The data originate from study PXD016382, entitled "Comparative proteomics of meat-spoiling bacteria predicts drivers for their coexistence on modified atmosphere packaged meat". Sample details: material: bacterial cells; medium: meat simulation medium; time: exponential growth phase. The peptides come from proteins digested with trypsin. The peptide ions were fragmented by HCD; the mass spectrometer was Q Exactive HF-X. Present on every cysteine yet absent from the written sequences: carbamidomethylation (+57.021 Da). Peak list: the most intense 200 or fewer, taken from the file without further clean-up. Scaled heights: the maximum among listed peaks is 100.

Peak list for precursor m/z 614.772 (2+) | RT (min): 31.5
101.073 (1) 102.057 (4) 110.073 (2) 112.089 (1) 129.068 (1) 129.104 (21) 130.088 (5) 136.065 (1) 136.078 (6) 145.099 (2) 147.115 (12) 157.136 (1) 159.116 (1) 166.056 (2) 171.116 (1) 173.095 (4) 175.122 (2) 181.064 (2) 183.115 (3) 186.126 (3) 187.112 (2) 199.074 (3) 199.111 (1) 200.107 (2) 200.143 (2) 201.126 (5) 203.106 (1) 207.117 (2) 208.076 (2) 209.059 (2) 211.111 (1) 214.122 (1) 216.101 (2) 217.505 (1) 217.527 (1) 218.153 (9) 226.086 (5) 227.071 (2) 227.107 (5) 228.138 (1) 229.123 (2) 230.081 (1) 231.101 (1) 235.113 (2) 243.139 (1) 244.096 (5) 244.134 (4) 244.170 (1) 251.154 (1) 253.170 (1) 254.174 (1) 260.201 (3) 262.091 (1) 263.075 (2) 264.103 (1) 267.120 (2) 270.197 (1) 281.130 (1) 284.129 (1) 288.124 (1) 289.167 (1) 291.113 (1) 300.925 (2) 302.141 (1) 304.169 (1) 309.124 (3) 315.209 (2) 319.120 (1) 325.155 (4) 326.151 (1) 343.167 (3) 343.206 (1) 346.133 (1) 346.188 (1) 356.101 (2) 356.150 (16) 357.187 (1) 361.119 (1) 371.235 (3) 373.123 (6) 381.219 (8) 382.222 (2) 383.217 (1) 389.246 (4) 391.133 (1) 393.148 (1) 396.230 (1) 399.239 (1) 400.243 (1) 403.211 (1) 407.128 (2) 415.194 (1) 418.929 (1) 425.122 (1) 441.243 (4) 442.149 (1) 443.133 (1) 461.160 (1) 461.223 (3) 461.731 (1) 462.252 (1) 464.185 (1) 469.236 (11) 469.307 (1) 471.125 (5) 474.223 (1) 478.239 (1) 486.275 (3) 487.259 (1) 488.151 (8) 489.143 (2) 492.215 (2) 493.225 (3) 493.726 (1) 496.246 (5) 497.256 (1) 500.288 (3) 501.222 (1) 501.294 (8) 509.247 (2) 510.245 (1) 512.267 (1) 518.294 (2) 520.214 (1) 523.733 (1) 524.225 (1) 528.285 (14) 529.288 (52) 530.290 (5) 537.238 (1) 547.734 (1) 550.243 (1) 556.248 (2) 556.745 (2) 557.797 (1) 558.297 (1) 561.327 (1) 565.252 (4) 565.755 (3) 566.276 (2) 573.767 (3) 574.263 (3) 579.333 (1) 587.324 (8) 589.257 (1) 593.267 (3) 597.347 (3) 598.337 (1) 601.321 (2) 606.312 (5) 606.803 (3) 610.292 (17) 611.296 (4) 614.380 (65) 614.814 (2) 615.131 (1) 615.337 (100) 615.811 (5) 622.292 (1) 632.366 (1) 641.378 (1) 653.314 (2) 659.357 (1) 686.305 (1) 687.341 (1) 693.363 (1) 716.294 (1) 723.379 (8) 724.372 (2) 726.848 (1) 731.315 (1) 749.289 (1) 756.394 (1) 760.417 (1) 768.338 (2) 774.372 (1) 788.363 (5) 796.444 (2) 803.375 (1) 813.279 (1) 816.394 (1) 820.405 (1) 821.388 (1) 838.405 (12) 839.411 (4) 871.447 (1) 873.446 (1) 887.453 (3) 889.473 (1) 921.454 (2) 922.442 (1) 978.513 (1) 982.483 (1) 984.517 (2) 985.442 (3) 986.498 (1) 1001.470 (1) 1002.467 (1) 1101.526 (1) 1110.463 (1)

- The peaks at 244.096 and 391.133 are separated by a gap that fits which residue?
  They sit 147.037 apart, and that matches methionine (M) with oxidation (residue mass 147.035).

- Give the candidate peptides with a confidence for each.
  {"ENM[Oxidation]DLNDYAK": "99%"}

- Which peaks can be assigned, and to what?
  129.104 is y1-18; 610.292 is y5; 838.405 is y7; 147.115 is y1; 218.153 is y2; 723.379 is y6; 381.219 is y3; 488.151 is b4-18; 136.078 is immonium Y; 373.123 is b3-18; 226.086 is b2-18; 130.088 is y1-17; 201.126 is y2-17; 496.246 is y4; 244.096 is b2; 102.057 is a1; 839.411 is y7 iso1; 611.296 is y5 iso1; 461.223 is y8-64^2+; 985.442 is y8; 593.267 is y5-17; 343.167 is internal-DLN; 493.225 is y8^2+; 216.101 is a2; 382.222 is y3 iso1; 200.143 is y2-18; 227.071 is b2-17; 393.148 is internal-NDY; 391.133 is b3; 478.239 is y4-18; 493.726 is y8^2+ iso1; 464.185 is internal-NDYA; 550.243 is y9^2+
Probably mixed in: TAAVVTEDAQPK (2+), giving 173.095 is b2; 244.134 is b3; 244.170 is y2; 558.297 is y5; 687.341 is y6; 887.453 is y8; 986.498 is b10